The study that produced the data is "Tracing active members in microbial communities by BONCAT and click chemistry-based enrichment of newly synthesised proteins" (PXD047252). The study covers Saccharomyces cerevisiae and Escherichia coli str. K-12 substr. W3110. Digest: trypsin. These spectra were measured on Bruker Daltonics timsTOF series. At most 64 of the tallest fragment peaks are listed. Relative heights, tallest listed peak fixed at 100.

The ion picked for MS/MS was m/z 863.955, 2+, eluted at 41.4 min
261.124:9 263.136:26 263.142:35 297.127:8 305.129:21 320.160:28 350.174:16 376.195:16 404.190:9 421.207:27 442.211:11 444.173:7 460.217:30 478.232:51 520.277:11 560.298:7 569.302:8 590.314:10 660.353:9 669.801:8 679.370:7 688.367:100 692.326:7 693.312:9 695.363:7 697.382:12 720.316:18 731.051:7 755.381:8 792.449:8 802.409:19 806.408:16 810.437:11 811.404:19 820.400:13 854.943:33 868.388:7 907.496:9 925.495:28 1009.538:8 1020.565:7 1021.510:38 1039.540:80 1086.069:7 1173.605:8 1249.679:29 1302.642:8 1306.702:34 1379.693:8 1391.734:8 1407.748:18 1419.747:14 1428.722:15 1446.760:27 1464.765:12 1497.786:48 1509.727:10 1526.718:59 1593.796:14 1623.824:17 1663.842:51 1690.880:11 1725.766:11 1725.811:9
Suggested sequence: AGTPEKLDLNPIGTGPF
Certainty: 99%
Other candidates: none close
Mods: none; Share of listed intensity explained: 53%; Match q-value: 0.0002; Neutral mass: 1725.895 Da; Termini: one end was not made by the enzyme; Order not fixed by the main ion series: A1-T3, P4-L7, D8-L9, P11-I12, P16-F17
Fragment ions:
263.142,y2
320.160,y3
421.207,y4
460.217,y5-H2O
478.232,y5
520.277,b10++
560.298,b11-NH3++
679.370,b7-H2O
688.367,y7
695.363,b14-H2O++
697.382,b7
802.409,y8
854.943,precursor-H2O++
907.496,b9-H2O
925.495,b9
1039.540,b10
1249.679,b12
1306.702,b13
1407.748,b14
1446.760,b15-H2O
1464.765,b15
1497.786,y14